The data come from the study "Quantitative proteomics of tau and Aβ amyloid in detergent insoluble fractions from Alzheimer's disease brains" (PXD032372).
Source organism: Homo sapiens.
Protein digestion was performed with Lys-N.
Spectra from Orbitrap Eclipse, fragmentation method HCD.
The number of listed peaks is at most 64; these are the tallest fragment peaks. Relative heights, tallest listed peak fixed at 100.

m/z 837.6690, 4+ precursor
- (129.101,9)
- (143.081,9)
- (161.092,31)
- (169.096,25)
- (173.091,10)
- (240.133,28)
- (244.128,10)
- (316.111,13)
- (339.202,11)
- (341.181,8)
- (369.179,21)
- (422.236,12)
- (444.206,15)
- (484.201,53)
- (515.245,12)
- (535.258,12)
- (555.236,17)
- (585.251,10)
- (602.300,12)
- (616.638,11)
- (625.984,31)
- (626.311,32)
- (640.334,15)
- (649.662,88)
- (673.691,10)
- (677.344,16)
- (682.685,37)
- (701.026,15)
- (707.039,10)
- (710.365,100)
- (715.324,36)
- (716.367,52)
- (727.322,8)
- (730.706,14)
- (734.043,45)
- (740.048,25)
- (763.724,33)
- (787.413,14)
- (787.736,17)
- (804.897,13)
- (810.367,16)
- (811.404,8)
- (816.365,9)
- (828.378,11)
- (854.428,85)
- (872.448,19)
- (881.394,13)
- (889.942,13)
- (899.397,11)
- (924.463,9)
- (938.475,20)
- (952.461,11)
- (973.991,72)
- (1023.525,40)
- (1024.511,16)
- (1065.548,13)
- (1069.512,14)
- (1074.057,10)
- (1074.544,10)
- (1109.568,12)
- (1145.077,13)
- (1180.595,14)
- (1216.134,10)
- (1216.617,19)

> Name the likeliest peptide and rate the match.
KAEDAPAKEEPKQADVPAAVTAAAATTPAAEDAAA (prob. 0.99)

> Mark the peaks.
  649.662 b19+++
  854.428 b16++
  973.991 b19++
  484.201 internal-PAAED
  716.367 b21+++
  1023.525 b20++
  682.685 b20+++
  715.324 y8+
  763.724 b23+++
  625.984 b18+++
  161.092 y2+
  240.133 internal-APA
  740.048 b22+++
  169.096 internal-AP
  938.475 b18++
  555.236 internal-PAAEDA
  444.206 b4+
  1069.512 b10+
  787.413 b24+++
  1180.595 b24++
  316.111 internal-AED
  1145.077 b23++
  804.897 b15++
  602.300 b17+++
  535.258 b10++
  1109.568 b22++
  515.245 b5+
  339.202 internal-VPAA
  1074.057 b21++
  1216.134 b25++
  173.091 internal-TA
  244.128 internal-TAA
  816.365 y9+
  143.081 y2-H2O+
  341.181 internal-TPAA